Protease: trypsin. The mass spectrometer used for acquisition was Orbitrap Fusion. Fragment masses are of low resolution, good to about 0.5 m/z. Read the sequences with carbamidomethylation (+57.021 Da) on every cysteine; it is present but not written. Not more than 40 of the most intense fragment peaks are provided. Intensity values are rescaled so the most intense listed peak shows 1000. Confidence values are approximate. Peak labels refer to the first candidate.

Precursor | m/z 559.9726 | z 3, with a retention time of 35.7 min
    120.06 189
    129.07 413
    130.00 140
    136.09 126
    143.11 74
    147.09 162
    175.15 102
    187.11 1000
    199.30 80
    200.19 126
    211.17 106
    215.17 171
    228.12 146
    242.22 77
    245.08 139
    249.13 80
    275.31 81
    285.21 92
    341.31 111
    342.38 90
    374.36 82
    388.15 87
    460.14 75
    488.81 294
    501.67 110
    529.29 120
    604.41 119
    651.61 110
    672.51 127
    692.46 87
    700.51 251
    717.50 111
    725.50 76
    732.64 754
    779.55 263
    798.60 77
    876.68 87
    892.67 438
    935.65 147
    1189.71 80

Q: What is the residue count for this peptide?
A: Number of residues: 14.

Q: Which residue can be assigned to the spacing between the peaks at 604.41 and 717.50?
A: Gap of 113.09 observed, consistent with residue mass 113.08 for leucine or isoleucine (L/I).

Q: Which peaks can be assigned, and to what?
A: 187.11 is a2; 732.64 is y12++; 129.07 is y1-H2O; 488.81 is y12+++; 700.51 is y6-NH3; 120.06 is imm F; 215.17 is b2; 147.09 is y1; 935.65 is y8; 604.41 is y5; 717.50 is y6; 275.31 is y2; 725.50 is b6-H2O

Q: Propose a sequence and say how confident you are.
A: TLPM[+15.9949]FHFALSELKK (confident)

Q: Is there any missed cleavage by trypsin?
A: After K13; 1 in total.